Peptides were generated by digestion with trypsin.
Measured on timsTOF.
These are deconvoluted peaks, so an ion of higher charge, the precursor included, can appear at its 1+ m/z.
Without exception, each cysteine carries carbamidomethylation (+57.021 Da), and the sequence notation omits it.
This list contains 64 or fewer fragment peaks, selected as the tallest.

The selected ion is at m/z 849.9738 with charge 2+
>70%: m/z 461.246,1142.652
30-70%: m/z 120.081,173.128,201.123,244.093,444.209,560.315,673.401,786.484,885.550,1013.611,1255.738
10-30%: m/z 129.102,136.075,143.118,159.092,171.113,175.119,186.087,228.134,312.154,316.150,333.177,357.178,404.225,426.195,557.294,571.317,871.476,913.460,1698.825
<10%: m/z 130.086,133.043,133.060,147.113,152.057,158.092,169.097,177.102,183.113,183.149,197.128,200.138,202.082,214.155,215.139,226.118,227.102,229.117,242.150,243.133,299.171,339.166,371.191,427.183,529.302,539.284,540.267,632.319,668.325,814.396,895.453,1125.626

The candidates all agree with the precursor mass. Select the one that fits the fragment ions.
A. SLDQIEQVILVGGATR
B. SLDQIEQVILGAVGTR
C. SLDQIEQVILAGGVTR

SLDQIEQVILVGGATR, listed as A. Series b and y, matched ions: 16 for A, 14 for B and 14 for C.

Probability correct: 99%
Peak assignments:
y1-NH3	158.092
a2	173.128
y1	175.119
b2-H2O	183.113
int. GGA	186.087
int. QV-CO	200.138
b2	201.123
int. QI-CO	214.155
int. IE-CO	215.139
int. QV	228.134
int. LD	229.117
int. QI	242.150
int. IE	243.133
int. DQ	244.093
b3	316.150
int. LDQ	357.178
int. QIE	371.191
y4	404.225
b4-H2O	426.195
b4-NH3	427.183
b4	444.209
y5	461.246
b5-H2O	539.284
b5-NH3	540.267
b5	557.294
y6	560.315
b6-H2O	668.325
y7	673.401
y8	786.484
b7	814.396
y9	885.550
b8-H2O	895.453
b8	913.460
y10	1013.611
y11-NH3	1125.626
y11	1142.652
y12	1255.738